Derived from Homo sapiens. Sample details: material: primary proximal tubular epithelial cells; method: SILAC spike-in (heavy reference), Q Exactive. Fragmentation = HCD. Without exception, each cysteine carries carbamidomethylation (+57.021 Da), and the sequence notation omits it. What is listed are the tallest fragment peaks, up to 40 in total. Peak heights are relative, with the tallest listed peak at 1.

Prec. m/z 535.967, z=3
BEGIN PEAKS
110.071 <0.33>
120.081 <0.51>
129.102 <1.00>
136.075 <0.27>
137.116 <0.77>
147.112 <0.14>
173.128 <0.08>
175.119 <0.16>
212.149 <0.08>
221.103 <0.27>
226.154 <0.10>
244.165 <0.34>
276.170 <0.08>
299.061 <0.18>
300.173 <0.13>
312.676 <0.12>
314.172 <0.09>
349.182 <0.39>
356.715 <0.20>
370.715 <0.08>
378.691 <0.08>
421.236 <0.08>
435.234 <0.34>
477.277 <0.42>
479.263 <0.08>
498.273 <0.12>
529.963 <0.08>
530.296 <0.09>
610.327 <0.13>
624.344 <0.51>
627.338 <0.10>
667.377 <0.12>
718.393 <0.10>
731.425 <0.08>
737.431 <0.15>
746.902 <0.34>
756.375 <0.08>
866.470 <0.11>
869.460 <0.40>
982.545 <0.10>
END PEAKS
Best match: IGHRYIEIFKSSR 99%
Formula: C73H116N22O19 | Neutral mass: 1604.879 Da
Identified fragments: 110.071 immonium H | 120.081 immonium F | 136.075 immonium Y | 175.119 y1 | 276.170 FK internal | 312.676 y5(2+) | 314.172 b5(2+) | 349.182 y3 | 370.715 b6(2+) | 435.234 b7(2+) | 477.277 y4 | 479.263 y11(3+) | 498.273 y12(3+) | 529.963 precursor-H2O(3+) | 530.296 precursor-H2O(3+) 13C | 624.344 y5 | 627.338 b5 | 718.393 y11(2+) | 737.431 y6 | 746.902 y12(2+) | 866.470 y7 | 869.460 b7 | 982.545 b8